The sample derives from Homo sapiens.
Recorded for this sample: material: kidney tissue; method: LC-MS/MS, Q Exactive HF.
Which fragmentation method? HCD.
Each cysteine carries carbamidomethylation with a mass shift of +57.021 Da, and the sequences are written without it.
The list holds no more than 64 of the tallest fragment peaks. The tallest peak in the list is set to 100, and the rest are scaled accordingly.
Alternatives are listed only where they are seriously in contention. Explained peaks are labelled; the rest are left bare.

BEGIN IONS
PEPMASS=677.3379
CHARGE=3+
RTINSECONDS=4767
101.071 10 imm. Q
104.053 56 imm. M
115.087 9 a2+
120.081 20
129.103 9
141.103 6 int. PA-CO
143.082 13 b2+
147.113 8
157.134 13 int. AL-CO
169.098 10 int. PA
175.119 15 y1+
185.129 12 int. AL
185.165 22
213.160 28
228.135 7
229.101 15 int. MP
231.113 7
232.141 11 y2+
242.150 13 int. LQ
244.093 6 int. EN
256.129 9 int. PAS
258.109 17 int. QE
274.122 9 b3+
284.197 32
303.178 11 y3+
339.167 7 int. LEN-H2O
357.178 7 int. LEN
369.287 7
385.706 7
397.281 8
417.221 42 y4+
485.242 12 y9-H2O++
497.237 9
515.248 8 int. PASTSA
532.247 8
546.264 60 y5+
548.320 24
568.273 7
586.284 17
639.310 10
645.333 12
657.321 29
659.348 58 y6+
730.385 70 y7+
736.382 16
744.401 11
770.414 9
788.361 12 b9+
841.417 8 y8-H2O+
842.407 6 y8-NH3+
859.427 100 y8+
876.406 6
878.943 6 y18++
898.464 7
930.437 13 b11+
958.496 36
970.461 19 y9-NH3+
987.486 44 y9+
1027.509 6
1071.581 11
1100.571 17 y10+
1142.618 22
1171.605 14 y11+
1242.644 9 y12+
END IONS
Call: AAMPASTSAAALQEALENAGR
Chance of being right: 99%
Could also be: none found
PTMs: none | Formula: C83H140N26O31S | Mass error: +1.0 ppm | Intensity explained: 65% | Observed mass: 2028.992 Da | Order not fixed by the main ion series: P4-A9